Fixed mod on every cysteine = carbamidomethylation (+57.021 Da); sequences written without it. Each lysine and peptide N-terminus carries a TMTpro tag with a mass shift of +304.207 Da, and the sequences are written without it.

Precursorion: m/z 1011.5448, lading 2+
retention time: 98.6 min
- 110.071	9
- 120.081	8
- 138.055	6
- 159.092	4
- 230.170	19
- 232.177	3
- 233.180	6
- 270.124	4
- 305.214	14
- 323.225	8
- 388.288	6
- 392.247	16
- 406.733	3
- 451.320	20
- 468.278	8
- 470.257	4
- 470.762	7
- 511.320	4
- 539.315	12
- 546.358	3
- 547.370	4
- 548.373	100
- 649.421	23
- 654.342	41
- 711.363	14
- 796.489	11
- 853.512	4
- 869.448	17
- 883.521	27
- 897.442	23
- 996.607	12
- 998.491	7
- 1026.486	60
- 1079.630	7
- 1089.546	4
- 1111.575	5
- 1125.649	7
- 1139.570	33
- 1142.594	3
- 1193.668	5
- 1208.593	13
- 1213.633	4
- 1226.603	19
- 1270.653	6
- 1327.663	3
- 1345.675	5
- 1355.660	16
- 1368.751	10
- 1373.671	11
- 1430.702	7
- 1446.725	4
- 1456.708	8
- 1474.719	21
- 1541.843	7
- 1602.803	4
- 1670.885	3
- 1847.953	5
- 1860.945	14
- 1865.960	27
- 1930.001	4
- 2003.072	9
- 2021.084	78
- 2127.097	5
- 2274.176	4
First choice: SFDGWEISFTPK
Posterior probability: 99%
Alternatives: n/a
Error: -0.2 ppm
Intensity explained: 66%
Bond coverage: 11 of 11
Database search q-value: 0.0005
Peptide ends: one end was not made by the enzyme
Residues whose order the peaks leave open: none
Fragment matches: y1+ (451.320); y2+ (548.373); y3+ (649.421); y4+ (796.489); y5+ (883.521); y6+ (996.607); y7+ (1125.649); y9+ (1368.751); b1+ (392.247); b2+ (539.315); b3+ (654.342); b4+ (711.363); b5+ (897.442); b6+ (1026.486); b7+ (1139.570); b8+ (1226.603); b9+ (1373.671); b10+ (1474.719); b8-H2O+ (1208.593); b9-H2O+ (1355.660); b10-H2O+ (1456.708); a2+ (511.320); a5+ (869.448); a6+ (998.491); a7+ (1111.575); a9+ (1345.675); a10+ (1446.725); imm(F) (120.081); imm(W) (159.092); cleaved tag (305.214)

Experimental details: Species: Rattus norvegicus. Sample details: material: hippocampus; time: young adult (8 weeks old at start); tmt mix: ethanol gavage and water gavage rats; fraction: 9. Digestion enzyme: trypsin. Instrument: Q Exactive HF.